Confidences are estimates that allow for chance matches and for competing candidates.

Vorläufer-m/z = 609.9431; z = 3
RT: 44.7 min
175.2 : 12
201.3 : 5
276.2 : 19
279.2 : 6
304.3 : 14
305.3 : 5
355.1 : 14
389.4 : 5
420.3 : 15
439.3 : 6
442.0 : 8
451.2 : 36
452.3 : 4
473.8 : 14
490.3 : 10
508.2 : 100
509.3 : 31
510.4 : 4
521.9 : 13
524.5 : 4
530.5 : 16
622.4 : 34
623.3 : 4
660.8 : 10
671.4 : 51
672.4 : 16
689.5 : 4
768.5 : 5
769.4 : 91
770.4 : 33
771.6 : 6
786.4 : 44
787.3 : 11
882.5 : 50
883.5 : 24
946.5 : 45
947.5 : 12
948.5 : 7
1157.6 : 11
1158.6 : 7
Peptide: (+304.21)-DSDFLC(+57.02)DYGFER [0.99]
Matched intensity: 89%; Cleavages seen: 10 of 11; Order not fixed by the main ion series: S2-D3
Peak identities: 175.2 (y1), 304.3 (y2), 451.2 (y3), 508.2 (y4), 671.4 (y5), 786.4 (y6), 946.5 (y7), 473.8 (y7++), 530.5 (y8++), 420.3 (b1), 622.4 (b3), 769.4 (b4), 882.5 (b5), 442.0 (b5++), 521.9 (b6++), 1157.6 (b7), 660.8 (b8++), 689.5 (b9++), 768.5 (y6-H2O), 452.3 (y3 13C), 509.3 (y4 13C), 623.3 (b3 13C), 672.4 (y5 13C), 770.4 (b4 13C), 787.3 (y6 13C), 883.5 (b5 13C), 947.5 (y7 13C), 1158.6 (b7 13C)

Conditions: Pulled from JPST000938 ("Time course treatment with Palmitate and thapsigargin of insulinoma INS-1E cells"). The sample was obtained from Rattus rattus. Recorded for this sample: material: INS-1E insulinoma cells; strain: INS-1E. Proteins were proteolysed with trypsin. Which instrument and fragmentation? LTQ Orbitrap Velos and CID. Fragments were measured at unit resolution, so match them within 0.5 m/z.